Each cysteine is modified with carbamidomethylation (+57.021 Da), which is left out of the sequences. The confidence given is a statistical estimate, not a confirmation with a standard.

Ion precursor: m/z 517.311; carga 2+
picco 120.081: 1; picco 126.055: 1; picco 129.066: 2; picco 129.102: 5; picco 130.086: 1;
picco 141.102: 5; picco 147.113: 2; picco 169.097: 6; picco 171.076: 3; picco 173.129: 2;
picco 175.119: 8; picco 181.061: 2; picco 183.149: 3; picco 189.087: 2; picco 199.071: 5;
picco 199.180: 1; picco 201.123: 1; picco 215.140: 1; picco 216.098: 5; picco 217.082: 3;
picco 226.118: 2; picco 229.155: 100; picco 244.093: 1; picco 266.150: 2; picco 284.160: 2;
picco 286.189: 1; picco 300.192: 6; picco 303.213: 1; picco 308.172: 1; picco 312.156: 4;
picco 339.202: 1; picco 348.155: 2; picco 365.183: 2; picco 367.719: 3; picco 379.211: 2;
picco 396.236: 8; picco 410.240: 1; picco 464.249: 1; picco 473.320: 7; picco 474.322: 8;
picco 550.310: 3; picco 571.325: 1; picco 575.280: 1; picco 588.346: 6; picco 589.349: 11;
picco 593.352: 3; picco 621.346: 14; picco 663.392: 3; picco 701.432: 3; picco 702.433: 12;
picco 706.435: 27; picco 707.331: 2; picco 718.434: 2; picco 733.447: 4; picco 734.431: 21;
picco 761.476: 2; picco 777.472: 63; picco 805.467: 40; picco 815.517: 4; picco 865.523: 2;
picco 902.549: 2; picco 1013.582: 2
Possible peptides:
#1 APARPGAIAPL [99%]
Mods: none; Molecular formula: C47H80N14O12; Monoisotopic mass: 1032.6080 Da; Backbone bonds with an ion: 6 of 10; Observed mass: 1032.607 Da; Order taken from the database: A1-P2, A3-R4, P5-G6, P10-L11
Matched peaks: [(229.155, "y2+ +PL"), (300.192, "y3+ +A"), (865.523, "y9+"), (169.097, "b2+ +AP"), (396.236, "b4+ +AR"), (550.310, "b6+ +PG"), (621.346, "b7+ +A"), (734.431, "b8+ +I"), (367.719, "b8++"), (805.467, "b9+ +A"), (379.211, "b4-NH3+"), (141.102, "a2+"), (593.352, "a7+"), (706.435, "a8+"), (777.472, "a9+"), (129.066, "int. GA"), (226.118, "int. PGA"), (339.202, "int. PGAI"), (410.240, "int. PGAIA")]

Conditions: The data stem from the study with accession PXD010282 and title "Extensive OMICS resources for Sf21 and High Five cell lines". Organisms in this study: Spodoptera frugiperda and Trichoplusia ni. Proteins were digested with trypsin. Fragment peaks have been charge-reduced to 1+ wherever their charge could be determined.